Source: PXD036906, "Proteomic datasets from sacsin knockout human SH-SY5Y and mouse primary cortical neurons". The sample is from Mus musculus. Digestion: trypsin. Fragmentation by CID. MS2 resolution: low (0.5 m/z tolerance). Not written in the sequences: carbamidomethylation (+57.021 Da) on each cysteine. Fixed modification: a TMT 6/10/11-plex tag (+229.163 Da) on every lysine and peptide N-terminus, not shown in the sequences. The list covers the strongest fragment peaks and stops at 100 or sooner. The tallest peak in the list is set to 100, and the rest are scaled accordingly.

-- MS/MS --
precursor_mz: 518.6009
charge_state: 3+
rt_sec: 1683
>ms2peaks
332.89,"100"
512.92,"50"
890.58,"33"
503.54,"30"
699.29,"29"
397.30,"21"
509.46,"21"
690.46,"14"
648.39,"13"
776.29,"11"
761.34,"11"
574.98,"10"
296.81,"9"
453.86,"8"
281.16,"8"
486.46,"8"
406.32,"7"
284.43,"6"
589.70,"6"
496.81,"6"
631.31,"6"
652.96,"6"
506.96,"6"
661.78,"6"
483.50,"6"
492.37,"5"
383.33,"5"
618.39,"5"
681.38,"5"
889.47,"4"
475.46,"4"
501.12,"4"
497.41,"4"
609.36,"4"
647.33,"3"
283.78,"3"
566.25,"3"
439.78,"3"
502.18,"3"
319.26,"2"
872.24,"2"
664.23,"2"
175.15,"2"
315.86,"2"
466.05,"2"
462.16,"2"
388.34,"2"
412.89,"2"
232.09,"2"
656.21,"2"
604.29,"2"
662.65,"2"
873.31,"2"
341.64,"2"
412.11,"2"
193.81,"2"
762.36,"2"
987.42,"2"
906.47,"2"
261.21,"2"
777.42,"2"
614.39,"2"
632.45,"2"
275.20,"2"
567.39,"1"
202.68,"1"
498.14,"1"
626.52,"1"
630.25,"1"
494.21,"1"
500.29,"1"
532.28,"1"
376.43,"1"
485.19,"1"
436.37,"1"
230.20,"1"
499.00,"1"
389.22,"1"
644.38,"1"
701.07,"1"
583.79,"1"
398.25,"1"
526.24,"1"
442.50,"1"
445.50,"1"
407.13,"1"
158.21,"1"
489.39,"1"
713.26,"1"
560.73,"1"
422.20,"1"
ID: RYDELQNSSGR
P(correct): 99%
Modified residues: only the fixed ones
Molecular formula: C61[13C]4H105N20[15N]O23
Theoretical neutral mass: 1552.7797 Da
Precursor error: +0.8 ppm
Explained intensity: 58%
Source protein: Protein furry homolog (Fry, E9Q8I9)
Location: 2351-2361
Assignments: 175.15 [y1], 232.09 [y2], 319.26 [y3], 332.89 [b3++], 397.30 [b4++], 406.32 [y4], 407.13 [y4 13C], 453.86 [b5++], 503.54 [y9++], 512.92 [precursor-H2O+++], 574.98 [b7++], 618.39 [b8++], 648.39 [y6], 690.46 [b10++], 761.34 [y7], 762.36 [y7 13C], 776.29 [b4-NH3], 777.42 [b4-NH3 13C], 890.58 [y8]